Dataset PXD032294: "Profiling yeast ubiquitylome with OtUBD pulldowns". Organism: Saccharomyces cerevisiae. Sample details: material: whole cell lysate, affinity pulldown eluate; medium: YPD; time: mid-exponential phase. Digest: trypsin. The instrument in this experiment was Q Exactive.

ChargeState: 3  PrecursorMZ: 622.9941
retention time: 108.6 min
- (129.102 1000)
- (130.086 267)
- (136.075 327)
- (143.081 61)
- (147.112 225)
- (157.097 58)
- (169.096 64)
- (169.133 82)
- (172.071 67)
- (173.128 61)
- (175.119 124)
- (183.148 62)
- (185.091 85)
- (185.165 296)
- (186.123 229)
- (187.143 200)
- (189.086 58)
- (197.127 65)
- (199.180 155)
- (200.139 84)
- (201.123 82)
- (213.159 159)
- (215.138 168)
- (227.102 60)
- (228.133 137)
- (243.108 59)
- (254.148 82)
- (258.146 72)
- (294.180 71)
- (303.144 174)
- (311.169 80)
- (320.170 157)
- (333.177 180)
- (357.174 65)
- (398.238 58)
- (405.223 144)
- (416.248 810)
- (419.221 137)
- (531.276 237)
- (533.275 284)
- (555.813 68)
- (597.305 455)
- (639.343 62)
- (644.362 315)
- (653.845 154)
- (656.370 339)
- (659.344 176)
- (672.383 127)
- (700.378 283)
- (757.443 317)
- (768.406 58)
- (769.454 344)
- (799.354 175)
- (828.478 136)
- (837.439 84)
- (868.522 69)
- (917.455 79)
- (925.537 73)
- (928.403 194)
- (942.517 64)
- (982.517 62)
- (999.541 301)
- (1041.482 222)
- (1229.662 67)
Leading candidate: YRPPSVHLDQLLDGKE (confidence 0.99)
Molecular formula: C83H131N23O26 | Calculated mass: 1865.9636 Da | Precursor mass error: -1.7 ppm | Explained intensity: 23% | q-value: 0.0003 | Protein's organism: Saccharomyces cerevisiae | Precursor neutral mass: 1865.960 Da | Residues whose order the peaks leave open: Y1-R2, P3-V6, L12-D13, G14-E16
Ions assigned: 597.305 is b(10)++; 136.075 is imm. Y; 533.275 is b(9)++; 700.378 is b(6); 333.177 is y(3); 303.144 is b(2)-NH3; 320.170 is b(2); 653.845 is b(11)++; 419.221 is b(7)++; 672.383 is a(6); 837.439 is b(7); 917.455 is y(8); 258.146 is y(2)-H2O; 357.174 is int(LDQ)